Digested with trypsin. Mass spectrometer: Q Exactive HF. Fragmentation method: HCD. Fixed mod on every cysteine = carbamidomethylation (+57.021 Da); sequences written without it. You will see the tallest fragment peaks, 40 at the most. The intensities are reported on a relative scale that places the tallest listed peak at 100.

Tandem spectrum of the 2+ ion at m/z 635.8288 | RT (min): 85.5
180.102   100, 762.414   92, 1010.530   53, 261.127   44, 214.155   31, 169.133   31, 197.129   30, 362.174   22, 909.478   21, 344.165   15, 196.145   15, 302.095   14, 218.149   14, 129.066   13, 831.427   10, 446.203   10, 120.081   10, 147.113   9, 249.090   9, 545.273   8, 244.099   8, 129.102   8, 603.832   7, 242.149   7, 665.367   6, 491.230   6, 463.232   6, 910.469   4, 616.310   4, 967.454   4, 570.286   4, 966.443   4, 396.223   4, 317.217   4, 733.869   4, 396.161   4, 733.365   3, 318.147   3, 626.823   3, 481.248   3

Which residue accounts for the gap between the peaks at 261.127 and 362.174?
The interval measures 101.047 and matches threonine (T), residue mass 101.048.

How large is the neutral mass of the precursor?
M = (m/z − 1.00728) × 2 = 1269.643 Da.

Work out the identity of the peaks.
mz,ion
120.08,immonium F
129.10,y1-H2O+
147.11,y1+
197.13,b2-CH4SO+
218.15,y2+
249.09,internal-M(ox)T
261.13,b2+
317.22,y3+
344.17,b3-H2O+
362.17,b3+
396.16,internal-M(ox)TF
446.20,internal-FPSN
491.23,b4-H2O+
545.27,internal-PSNFV
570.29,y10-H2O++
603.83,prec-CH4SO++
616.31,internal-PSNFVA
626.82,prec-H2O++
665.37,y6+
762.41,y7+
909.48,y8+
1010.53,y9+

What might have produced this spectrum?
IM(ox)TFPSNFVAK - 0.99

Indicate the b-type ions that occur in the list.
b2 and b3.

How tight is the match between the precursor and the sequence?
Since the calculated m/z is 635.8286, the error works out to +0.2 ppm.

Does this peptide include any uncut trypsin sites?
None present.